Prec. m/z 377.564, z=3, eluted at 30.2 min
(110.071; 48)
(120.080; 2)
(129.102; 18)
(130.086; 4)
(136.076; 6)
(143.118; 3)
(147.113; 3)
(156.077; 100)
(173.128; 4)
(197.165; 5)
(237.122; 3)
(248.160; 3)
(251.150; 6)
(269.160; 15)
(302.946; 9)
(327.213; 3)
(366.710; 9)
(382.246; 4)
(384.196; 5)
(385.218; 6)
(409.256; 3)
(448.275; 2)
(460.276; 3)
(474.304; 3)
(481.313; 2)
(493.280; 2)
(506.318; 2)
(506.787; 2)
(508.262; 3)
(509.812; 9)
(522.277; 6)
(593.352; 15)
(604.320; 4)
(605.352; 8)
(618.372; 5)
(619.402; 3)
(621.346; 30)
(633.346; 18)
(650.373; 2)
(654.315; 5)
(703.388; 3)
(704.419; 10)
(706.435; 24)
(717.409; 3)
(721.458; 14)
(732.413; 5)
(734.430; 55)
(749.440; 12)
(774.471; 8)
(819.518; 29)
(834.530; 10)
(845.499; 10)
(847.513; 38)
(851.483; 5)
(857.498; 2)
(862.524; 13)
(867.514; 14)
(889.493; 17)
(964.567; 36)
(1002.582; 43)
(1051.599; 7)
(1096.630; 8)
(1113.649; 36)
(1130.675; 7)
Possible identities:
- KLDRHVLIH - 0.99
PTMs: none; Theoretical neutral mass: 1129.6720 Da; Bonds covered: 8 of 8; Observed mass: 1129.670 Da; Residues the ladder does not order: none
Ions assigned: 156.077: y1, 269.160: y2, 382.246: y3, 481.313: y4, 618.372: y5, 774.471: y6, 889.493: y7, 1002.582: y8, 650.373: b5, 749.440: b6, 862.524: b7, 251.150: y2-H2O, 493.280: y8-NH3++, 633.346: b5-NH3, 732.413: b6-NH3, 366.710: b6-NH3++, 845.499: b7-NH3, 834.530: a7, 1130.675: parent, 385.218: internal-LDR, 506.318: internal-RHVL, 508.262: internal-DRHV, 522.277: internal-LDRH, 110.071: immonium H

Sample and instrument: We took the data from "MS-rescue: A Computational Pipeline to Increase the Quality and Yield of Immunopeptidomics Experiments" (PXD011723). The material is from Homo sapiens. Enzyme: none (no digestion step). Instrument for these spectra: Orbitrap Fusion Lumos.